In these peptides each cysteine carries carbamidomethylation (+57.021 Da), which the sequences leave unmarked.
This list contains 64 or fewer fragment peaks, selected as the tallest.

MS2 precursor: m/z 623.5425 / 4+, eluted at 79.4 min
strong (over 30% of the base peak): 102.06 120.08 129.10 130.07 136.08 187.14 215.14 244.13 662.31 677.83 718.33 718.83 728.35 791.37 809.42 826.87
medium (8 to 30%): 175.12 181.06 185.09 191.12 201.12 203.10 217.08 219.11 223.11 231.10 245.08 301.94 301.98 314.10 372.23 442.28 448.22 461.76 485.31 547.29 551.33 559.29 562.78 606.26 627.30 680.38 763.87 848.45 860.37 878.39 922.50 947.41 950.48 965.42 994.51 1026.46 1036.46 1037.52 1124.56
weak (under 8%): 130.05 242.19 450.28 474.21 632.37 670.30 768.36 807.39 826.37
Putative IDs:
1. KGDFVDESSATTESDIEETFKR [confident]
Precursor neutral mass: 2490.141 Da | Order taken from the database: K1-F4, F20-K21
What each peak is:
102.06,imm E
120.08,imm F
175.12,y1
185.09,TT-H2O internal
203.10,TT internal
217.08,ES internal
231.10,TE internal
245.08,DE internal
448.22,b4
450.28,y3
461.76,y7(2+)
474.21,b9-H2O(2+)
547.29,b5
551.33,y4
562.78,y9(2+)
627.30,y10(2+)
662.31,b6
677.83,y11(2+)
680.38,y5
728.35,y12(2+)
763.87,y13(2+)
791.37,b7
807.39,y14(2+)
809.42,y6
860.37,b8-H2O
878.39,b8
922.50,y7
947.41,b9-H2O
965.42,b9
1036.46,b10
1037.52,y8
1124.56,y9

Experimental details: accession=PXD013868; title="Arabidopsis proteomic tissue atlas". Sample species: Arabidopsis thaliana. Experimental condition: strain: Columbia-0; genotype: wild type. The enzyme used for digestion was trypsin. MS instrument: Q Exactive HF | fragmentation: HCD.